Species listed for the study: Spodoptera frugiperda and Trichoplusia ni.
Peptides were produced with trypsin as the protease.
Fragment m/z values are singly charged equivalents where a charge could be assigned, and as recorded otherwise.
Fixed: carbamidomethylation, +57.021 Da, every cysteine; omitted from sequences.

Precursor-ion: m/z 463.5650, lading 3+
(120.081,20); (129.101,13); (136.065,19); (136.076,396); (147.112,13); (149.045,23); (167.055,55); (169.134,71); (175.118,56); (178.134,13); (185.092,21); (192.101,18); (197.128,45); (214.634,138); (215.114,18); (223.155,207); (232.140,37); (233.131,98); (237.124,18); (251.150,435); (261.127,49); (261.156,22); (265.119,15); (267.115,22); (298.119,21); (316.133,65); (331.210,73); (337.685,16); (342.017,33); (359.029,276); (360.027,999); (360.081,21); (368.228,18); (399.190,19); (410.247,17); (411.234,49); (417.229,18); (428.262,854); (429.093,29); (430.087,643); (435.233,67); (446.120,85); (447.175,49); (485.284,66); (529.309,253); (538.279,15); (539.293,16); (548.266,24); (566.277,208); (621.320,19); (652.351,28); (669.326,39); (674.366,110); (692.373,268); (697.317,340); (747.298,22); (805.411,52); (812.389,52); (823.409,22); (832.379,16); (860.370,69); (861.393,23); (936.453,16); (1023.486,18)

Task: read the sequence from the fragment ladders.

The 3+ precursor at m/z 463.5650 corresponds to a neutral mass of 1387.673 Da.

Start at 19.018 (water plus a proton) and follow the y series from the C-terminus:
y1 175.118: +156.100 = R
y2 232.140: +57.022 = G
y3 331.210: +99.070 = V
y4 428.262: +97.052 = P
y5 529.309: +101.047 = T
y6 692.373: +163.064 = Y
y7 823.409: +131.036 = M
Remaining mass between the last y ion and MH+: 565.27 = unidentified residues

From the N-terminus, the b series, with one proton (1.007) as its origin:
b2 251.150: +250.143 = a gap consistent with H + L/I
b4 435.233: +184.083 = a gap consistent with P + S
b5 566.277: +131.044 = M
b6 697.317: +131.040 = M
b7 860.370: +163.053 = Y

What the steps support is <250.143><184.083>MMYTPVGR; they leave the rest open.

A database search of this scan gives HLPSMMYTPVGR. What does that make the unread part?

- HL: calculated 250.143, observed 250.143
- PS: calculated 184.085, observed 184.083
Its calculated mass is 1387.674 Da, and the precursor gives 1387.673.

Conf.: 99%
Identified fragments:
- 136.08: immonium Y
- 169.13: PV-CO internal
- 175.12: y1+
- 185.09: PS internal
- 197.13: PV internal
- 214.63: y4++
- 215.11: y2-NH3+
- 223.16: a2+
- 232.14: y2+
- 237.12: YT-CO internal
- 251.15: b2+
- 265.12: YT internal
- 298.12: PSM-H2O internal
- 316.13: PSM internal
- 331.21: y3+
- 337.69: y6-H2O++
- 411.23: y4-NH3+
- 417.23: b4-H2O+
- 428.26: y4+
- 435.23: b4+
- 447.18: PSMM internal
- 529.31: y5+
- 538.28: a5+
- 548.27: b5-H2O+
- 566.28: b5+
- 674.37: y6-H2O+
- 692.37: y6+
- 697.32: b6+
- 805.41: y7-H2O+
- 823.41: y7+
- 832.38: a7+
- 860.37: b7+
- 936.45: y8-H2O+
- 1023.49: y9-H2O+